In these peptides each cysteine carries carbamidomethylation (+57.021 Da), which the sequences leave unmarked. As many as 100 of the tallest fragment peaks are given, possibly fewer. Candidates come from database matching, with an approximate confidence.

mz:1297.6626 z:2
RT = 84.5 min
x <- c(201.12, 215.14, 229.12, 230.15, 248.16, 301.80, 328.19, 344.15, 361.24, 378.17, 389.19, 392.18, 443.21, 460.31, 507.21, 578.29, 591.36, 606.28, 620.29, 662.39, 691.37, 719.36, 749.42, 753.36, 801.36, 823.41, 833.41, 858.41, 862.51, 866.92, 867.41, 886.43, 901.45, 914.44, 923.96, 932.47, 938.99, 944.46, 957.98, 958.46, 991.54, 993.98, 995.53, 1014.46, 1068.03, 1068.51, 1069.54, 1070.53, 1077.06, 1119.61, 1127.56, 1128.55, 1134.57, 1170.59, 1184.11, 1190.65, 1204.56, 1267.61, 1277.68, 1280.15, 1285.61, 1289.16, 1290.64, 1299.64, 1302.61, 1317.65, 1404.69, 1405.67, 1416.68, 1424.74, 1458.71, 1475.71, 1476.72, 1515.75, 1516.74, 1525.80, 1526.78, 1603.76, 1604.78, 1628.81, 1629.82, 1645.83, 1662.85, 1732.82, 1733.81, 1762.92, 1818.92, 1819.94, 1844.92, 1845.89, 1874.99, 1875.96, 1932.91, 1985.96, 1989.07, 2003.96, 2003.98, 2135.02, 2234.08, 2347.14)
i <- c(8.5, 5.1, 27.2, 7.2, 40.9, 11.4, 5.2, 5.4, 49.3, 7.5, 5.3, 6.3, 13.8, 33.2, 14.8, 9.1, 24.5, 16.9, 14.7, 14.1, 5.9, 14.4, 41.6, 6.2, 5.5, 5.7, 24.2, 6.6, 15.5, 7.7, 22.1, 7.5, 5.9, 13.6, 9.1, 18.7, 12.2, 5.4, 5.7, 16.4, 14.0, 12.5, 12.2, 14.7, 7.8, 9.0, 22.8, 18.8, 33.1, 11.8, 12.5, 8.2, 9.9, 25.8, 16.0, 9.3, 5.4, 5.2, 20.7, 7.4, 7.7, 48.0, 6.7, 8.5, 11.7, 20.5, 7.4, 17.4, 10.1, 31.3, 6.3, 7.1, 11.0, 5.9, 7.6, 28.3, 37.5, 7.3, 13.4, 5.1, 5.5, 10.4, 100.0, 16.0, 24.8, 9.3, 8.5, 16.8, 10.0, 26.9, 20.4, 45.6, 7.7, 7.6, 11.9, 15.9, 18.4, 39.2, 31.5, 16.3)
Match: VEVDYLGGVHTFSAQEISAMVLTK
Confidence: near certain
Other candidates: none close
Mods: none | Calculated monoisotopic mass: 2593.3098 Da | Precursor mass error: +0.3 ppm | Explained intensity: 73% | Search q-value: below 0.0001 | Taxon: Sordaria macrospora | Neutral mass: 2593.311 Da
Fragment assignments:
a2 201.12
internal LT 215.14
b2 229.12
y2-H2O 230.15
y2 248.16
b3 328.19
internal EVD 344.15
y3 361.24
internal VDY 378.17
internal SAMV 389.19
internal DYL 392.18
b4 443.21
y4 460.31
internal EVDY 507.21
a5 578.29
y5 591.36
b5 606.28
y6 662.39
a6 691.37
b6 719.36
y7 749.42
y15-NH3^2 823.41
b8 833.41
b16-NH3^2 858.41
y8 862.51
b16^2 866.92
b17-H2O^2 914.44
b9 932.47
b18-H2O^2 957.98
b18-NH3^2 958.46
y9 991.54
b19-NH3^2 993.98
y20-NH3^2 1068.03
b10 1069.54
y10 1119.61
b11 1170.59
y11 1190.65
y12 1277.68
precursor-NH3^2 1289.16
b12-H2O 1299.64
b12 1317.65
b13 1404.69
y13 1424.74
b14 1475.71
b14 M+1 1476.72
y14 1525.80
b15 1603.76
b15 M+1 1604.78
y15-NH3 1645.83
y15 1662.85
b16 1732.82
b16 M+1 1733.81
y17 1818.92
y17 M+1 1819.94
b17 1845.89
y18 1875.96
b18 1932.91
b19-H2O 1985.96
y19 1989.07
b19 2003.98
b20 2135.02
b21 2234.08
b22 2347.14

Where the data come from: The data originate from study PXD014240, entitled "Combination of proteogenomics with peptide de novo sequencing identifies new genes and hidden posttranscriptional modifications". The sample was sourced from Sordaria macrospora. Sample conditions: strain: R19027 (wild type); genotype: wild type; genome: PRJNA391581; material: mycelium; time: 7 days; medium: BMM liquid medium; method: trypsin digestion, pH 8. The enzyme used for digestion was trypsin.